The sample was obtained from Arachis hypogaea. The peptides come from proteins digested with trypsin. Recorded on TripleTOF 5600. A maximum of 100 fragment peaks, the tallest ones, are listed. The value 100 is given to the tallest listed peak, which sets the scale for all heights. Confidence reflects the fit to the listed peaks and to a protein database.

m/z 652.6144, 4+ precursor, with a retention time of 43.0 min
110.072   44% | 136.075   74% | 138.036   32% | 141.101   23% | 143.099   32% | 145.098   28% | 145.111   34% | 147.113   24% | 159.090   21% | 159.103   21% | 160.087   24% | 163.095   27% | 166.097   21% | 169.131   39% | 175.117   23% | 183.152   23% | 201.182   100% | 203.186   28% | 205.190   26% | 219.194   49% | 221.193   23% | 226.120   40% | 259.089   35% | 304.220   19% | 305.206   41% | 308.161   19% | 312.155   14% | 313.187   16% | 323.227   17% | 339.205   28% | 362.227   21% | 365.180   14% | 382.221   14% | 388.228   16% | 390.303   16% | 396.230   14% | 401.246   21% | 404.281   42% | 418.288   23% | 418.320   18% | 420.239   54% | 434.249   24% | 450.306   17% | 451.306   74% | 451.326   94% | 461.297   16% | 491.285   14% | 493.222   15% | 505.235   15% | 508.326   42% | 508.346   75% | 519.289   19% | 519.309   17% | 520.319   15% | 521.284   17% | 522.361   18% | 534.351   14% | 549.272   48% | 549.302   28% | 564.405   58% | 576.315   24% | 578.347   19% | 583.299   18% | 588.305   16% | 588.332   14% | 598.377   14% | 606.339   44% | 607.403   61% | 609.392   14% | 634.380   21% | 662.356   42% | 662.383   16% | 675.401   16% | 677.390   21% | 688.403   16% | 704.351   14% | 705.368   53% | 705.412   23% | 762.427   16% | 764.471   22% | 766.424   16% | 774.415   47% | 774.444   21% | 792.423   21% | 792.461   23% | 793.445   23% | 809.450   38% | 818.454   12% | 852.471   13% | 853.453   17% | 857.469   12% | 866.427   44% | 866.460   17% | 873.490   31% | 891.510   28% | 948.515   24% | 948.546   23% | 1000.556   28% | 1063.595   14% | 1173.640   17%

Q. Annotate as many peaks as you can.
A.
y1+	451.33
y2+	508.35
y3+	607.40
b1+	404.28
b2+	519.31
b3+	606.34
b4+	705.41
b6+	891.51
b7+	948.52
b9+	1173.64
b3-H2O+	588.33
b5-H2O+	774.44
b6-H2O+	873.49
a3+	578.35

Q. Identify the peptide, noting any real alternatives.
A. [iTRAQ8plex]-VDSVSVGPQIAQVTDSIVGK[iTRAQ8plex] (99%)

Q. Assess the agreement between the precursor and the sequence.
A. The calculated m/z is 652.6258, so the error is -17.5 ppm.

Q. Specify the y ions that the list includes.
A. y1, y2 and y3.

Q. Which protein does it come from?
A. BAT2 N-terminal domain-containing protein (Ahy_A01g002109, A0A445EQD9), residues 1183 to 1202.